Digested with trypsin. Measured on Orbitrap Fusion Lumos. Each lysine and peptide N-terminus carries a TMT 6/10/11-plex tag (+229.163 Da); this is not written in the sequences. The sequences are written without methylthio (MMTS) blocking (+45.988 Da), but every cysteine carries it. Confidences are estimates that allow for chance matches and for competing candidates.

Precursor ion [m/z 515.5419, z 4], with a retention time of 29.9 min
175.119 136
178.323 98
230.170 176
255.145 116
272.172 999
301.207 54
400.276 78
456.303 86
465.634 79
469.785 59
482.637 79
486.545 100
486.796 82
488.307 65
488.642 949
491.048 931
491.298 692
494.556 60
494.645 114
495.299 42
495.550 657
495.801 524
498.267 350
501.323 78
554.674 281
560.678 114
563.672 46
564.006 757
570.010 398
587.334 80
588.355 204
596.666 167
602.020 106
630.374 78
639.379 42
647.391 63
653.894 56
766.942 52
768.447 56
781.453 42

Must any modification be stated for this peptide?
Yes, the following: phosphorylation on S10.

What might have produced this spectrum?
AVTSPPRVKS(ph)PEPR
Posterior probability: 98%
Alternatives: none

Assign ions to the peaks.
y2	272.172
parent-H3PO4^4	491.048
parent-H3PO4^4 13C	491.298
y4	498.267
b4	588.355
tag ion	230.170
b12^3	596.666
y1	175.119
y2-NH3	255.145
b9^3	465.634
b3	501.323
b2	400.276
b7^2	469.785
b1	301.207
b10^2	781.453

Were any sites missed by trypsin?
Count: 2. Location: after R7 and K9.